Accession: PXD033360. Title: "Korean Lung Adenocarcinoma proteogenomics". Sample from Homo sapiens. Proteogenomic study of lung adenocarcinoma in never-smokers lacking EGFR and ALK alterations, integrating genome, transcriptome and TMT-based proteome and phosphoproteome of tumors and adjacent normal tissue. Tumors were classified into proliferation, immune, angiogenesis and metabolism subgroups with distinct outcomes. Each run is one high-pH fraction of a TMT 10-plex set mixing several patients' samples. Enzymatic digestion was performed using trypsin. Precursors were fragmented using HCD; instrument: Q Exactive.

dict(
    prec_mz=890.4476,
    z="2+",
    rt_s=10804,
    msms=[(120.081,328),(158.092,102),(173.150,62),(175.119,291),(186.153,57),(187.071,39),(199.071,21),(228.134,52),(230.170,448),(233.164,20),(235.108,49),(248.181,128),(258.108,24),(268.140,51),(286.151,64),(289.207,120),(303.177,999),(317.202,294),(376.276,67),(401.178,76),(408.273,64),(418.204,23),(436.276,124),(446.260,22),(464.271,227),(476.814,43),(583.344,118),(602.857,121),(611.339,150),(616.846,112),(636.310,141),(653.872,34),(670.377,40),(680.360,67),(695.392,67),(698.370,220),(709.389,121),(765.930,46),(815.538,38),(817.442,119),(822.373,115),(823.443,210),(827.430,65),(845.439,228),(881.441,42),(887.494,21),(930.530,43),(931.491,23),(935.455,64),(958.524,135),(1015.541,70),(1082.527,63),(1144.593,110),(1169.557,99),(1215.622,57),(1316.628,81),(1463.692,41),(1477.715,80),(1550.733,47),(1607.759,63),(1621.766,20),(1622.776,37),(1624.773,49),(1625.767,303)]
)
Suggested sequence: (tmt)-SFFSFLGEAFDGAR
Reliability: 0.99
Other candidates: n/a
Calculated mass: 1778.8831 Da | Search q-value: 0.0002 | Order taken from the database: G12-A13
Identified fragments: 175.119: y1; 303.177: y3; 418.204: y4; 636.310: y6; 822.373: y8; 935.455: y9; 1082.527: y10; 1169.557: y11; 1316.628: y12; 1463.692: y13; 317.202: b1; 464.271: b2; 611.339: b3; 698.370: b4; 845.439: b5; 958.524: b6; 1015.541: b7; 1144.593: b8; 1215.622: b9; 1477.715: b11; 158.092: y1-NH3; 286.151: y3-NH3; 401.178: y4-NH3; 446.260: b2-H2O; 680.360: b4-H2O; 827.430: b5-H2O; 289.207: a1; 436.276: a2; 583.344: a3; 670.377: a4; 817.442: a5; 930.530: a6; 881.441: p-H2O 2+; 187.071: int GE; 235.108: int FS; 258.108: int GEA; 120.081: imm F; 230.170: tag ion